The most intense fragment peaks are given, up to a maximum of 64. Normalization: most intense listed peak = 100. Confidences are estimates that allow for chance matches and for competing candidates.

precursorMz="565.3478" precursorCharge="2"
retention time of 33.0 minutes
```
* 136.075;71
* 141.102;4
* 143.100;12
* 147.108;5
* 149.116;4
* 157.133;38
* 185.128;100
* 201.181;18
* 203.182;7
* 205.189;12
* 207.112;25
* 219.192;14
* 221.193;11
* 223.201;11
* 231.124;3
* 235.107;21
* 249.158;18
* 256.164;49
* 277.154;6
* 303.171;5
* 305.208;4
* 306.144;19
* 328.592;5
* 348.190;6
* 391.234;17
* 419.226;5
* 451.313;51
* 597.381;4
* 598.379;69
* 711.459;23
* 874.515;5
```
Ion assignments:
y1: 451.313
y2: 598.379
y3: 711.459
y4: 874.515
b2: 185.128
b3: 256.164
b4: 419.226
a2: 157.133
int AY-CO: 207.112
int AY: 235.107
int YL-CO: 249.158
int YL: 277.154
int AAY: 306.144
int AYL: 348.190
imm(Y): 136.075
tag ion: 305.208
Rank 1: IAAYLFK[iTRAQ8plex], confident
Modified residues: an iTRAQ 8-plex tag on K7 | Mass error: -3.5 ppm | Share of listed intensity explained: 79% | Cleavages seen: 5 of 6 | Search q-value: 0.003

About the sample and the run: The enzyme used for digestion was trypsin. Spectra were acquired on Q Exactive.